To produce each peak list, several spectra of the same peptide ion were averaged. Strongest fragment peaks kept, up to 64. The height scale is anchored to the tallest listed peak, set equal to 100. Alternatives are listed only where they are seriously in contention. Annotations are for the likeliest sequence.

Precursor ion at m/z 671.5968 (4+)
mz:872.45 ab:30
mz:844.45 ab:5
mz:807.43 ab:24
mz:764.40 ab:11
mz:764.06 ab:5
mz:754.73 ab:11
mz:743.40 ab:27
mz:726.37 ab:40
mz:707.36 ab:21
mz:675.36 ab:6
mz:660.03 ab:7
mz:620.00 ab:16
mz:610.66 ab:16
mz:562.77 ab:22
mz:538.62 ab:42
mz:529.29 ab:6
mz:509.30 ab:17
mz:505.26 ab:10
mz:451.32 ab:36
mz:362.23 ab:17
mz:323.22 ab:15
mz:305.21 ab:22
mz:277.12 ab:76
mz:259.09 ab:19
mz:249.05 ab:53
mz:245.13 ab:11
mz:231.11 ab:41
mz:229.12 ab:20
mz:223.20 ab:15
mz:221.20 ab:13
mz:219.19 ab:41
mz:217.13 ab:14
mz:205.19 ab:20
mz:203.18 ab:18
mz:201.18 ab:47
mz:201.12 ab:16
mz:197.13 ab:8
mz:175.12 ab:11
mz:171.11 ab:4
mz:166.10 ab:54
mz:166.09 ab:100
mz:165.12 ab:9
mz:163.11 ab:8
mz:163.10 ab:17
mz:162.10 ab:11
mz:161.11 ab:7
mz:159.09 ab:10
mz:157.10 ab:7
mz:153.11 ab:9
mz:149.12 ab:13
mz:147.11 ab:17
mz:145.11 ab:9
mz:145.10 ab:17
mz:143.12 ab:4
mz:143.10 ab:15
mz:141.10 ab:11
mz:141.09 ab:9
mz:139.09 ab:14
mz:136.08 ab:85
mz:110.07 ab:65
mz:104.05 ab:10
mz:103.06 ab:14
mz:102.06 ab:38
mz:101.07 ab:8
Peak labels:
* 102.06 = imm. E
* 110.07 = imm. H
* 136.08 = imm. Y
* 143.12 = internal GL-28
* 166.09 = y1
* 171.11 = internal GL
* 201.12 = internal VE-28
* 217.13 = internal PF-28
* 229.12 = internal VE
* 245.13 = internal PF
* 277.12 = y2-18
* 305.21 = cleaved tag
* 362.23 = b1
* 505.26 = b6^2
* 509.30 = b2
* 538.62 = b9^3
* 562.77 = b7^2
* 620.00 = b11^3
* 707.36 = b13^3
* 726.37 = b14^3
* 743.40 = b4
* 764.06 = b15^3
* 764.40 = b15^3 13C
* 807.43 = b9^2
* 844.45 = a5
* 872.45 = b5
Proposed sequence: (+304.21)-GFYAEHDGK(+304.21)PFFDGLVEF
Estimated confidence: high, 99%
PTMs: an iTRAQ 8-plex tag on the N-terminus and an iTRAQ 8-plex tag on K9; Formula: C114[13C]14H179N27[15N]2O34; Theoretical neutral mass: 2682.3580 Da; Matched intensity: 53%; Backbone bonds with an ion: 12 of 17; Taxon: Escherichia coli

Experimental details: The sample derives from Escherichia coli. MS2 fragmentation method: HCD.